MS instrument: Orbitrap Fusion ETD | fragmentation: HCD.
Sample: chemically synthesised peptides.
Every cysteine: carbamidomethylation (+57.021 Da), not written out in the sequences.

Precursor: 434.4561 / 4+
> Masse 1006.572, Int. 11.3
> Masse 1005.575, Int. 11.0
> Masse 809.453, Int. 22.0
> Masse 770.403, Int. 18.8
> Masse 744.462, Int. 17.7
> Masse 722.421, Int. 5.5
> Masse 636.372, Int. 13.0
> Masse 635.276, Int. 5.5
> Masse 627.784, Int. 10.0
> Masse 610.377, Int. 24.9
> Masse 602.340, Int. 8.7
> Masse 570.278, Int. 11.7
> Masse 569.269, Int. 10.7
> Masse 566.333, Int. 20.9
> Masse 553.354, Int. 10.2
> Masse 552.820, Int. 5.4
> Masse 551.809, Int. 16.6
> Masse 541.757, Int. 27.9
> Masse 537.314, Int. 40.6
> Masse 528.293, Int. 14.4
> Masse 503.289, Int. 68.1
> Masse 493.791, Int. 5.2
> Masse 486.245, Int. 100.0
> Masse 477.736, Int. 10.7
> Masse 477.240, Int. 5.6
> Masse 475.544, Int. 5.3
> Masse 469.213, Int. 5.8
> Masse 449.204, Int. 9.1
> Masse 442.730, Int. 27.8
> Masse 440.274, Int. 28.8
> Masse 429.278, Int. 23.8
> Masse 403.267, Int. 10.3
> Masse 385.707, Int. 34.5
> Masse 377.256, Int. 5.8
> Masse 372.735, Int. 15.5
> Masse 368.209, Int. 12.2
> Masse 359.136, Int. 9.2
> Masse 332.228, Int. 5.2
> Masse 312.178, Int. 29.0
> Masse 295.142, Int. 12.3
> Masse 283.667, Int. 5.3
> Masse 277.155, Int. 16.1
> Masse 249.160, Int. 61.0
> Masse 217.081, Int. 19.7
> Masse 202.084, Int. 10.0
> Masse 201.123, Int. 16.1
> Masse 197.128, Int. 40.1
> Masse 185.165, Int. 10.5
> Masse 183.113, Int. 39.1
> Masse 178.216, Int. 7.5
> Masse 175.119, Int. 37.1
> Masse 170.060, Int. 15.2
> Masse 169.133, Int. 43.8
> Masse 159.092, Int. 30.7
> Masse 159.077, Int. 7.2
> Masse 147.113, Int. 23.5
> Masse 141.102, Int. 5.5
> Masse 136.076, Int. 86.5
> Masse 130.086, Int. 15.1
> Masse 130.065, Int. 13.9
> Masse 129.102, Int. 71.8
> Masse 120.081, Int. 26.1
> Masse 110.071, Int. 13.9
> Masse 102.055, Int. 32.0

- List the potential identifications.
  YIWDGESNCGIKHR (99%)

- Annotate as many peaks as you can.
  - imm. E, 102.06
- imm. H, 110.07
- imm. Y, 136.08
- imm. W, 159.09
- y1+, 175.12
- internal SN, 202.08
- internal ES, 217.08
- a2+, 249.16
- b2+, 277.16
- y2+, 312.18
- internal WDG, 359.14
- y6++, 385.71
- y3+, 440.27
- y7++, 442.73
- y8-H2O++, 477.24
- y8-NH3++, 477.74
- y8++, 486.25
- y9-H2O++, 541.76
- y4+, 553.35
- y10-H2O++, 570.28
- y5+, 610.38
- y11-H2O++, 627.78
- b5+, 635.28
- y6+, 770.40

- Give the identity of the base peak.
  The signal at m/z 486.245 corresponds to y8++, namely the last 8 residues (SNCGIKHR), charge 2+.